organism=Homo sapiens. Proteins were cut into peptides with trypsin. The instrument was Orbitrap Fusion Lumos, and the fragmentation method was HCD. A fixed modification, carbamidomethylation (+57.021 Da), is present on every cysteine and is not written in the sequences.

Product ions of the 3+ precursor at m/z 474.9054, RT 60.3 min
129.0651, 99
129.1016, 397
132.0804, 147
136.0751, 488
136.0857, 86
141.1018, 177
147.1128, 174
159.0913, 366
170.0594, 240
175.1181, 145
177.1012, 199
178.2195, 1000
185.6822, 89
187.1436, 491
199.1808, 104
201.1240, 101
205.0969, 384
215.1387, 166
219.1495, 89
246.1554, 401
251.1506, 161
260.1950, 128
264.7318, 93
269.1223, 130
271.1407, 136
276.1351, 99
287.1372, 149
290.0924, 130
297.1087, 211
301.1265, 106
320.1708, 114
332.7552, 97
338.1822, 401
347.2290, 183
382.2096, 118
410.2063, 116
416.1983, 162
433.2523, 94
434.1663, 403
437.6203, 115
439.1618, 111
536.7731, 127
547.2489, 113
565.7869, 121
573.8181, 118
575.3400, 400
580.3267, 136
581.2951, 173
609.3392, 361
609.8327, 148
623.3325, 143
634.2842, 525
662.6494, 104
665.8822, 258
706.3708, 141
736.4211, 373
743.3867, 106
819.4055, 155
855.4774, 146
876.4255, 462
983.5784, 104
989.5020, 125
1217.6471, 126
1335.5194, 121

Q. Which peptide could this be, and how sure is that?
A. FGAGTLK(gg)SLHYD [confident]

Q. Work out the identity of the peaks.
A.
297.1087  y2 +YD
434.1663  y3 +H
547.2489  y4 +L
634.2842  y5 +S
876.4255  y6 +K(gg)
989.5020  y7 +L
205.0969  b2 +FG
276.1351  b3 +A
536.7731  y8-H2O²⁺
565.7869  y9-NH3²⁺
416.1983  b5-H2O
177.1012  a2
287.1372  internal-GAGT
320.1708  internal-SLH-H2O
338.1822  internal-SLH
136.0751  immonium Y

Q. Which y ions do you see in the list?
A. y2, y3, y4, y5, y6 and y7.

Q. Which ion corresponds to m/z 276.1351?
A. m/z 276.1351 is assigned as b3, that is, the first 3 residues (FGA), charge 1+.